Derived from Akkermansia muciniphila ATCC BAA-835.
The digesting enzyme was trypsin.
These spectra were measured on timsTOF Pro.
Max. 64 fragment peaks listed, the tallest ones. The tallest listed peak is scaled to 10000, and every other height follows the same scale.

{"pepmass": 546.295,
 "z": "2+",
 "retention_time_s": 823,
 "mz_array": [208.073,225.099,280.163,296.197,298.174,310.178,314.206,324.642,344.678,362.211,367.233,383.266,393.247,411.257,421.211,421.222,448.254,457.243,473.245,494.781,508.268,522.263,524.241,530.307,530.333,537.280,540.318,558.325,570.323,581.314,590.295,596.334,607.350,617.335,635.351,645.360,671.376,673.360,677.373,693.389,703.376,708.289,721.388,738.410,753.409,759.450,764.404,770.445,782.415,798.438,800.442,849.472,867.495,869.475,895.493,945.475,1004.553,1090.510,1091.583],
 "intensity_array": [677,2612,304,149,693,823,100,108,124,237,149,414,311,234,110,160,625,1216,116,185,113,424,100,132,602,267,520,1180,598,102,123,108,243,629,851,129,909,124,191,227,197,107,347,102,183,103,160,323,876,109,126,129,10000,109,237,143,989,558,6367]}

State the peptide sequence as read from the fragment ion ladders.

The precursor appears at m/z 546.295 with charge 2+; its neutral mass is 1090.575 Da.

Beginning at water plus a proton (19.018), read the y ions from the C-terminus:
y2 310.178: +291.160 = a mass that would fit K + Y
y3 457.243: +147.065 = F
y4 570.323: +113.080 = L/I
y5 671.376: +101.053 = T
y6 770.445: +99.069 = V
y7 867.495: +97.050 = P
y8 1004.553: +137.058 = H
From the final y ion to the whole peptide (MH+): 87.03 = S

The b ions, taken from the N-terminus, build up from a proton (1.007):
b2 225.099: +224.092 = a mass that would fit H + S
b4 421.222: +196.123 = a mass that would fit P + V
b5 522.263: +101.041 = T
b6 635.351: +113.088 = L/I
b7 782.415: +147.064 = F
b8 945.475: +163.060 = Y
From the last b ion to the whole peptide (MH+, less water): 128.10 = K

The peptide that matches is SHPVTIFYK, with a calculated mass of 1090.581 Da. Note that the steps do not separate L from I.

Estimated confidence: 0.99
Fragment annotation: 225.099 (b2) | 280.163 (internal PVT-H2O) | 296.197 (internal VTI-H2O) | 298.174 (internal PVT) | 310.178 (y2) | 314.206 (internal VTI) | 411.257 (internal PVTI) | 421.222 (b4) | 457.243 (y3) | 473.245 (b8 2+) | 522.263 (b5) | 558.325 (internal PVTIF) | 570.323 (y4) | 617.335 (b6-H2O) | 635.351 (b6) | 671.376 (y5) | 721.388 (internal PVTIFY) | 753.409 (y6-NH3) | 764.404 (b7-H2O) | 770.445 (y6) | 782.415 (b7) | 849.472 (y7-H2O) | 867.495 (y7) | 945.475 (b8) | 1004.553 (y8) | 1091.583 (parent)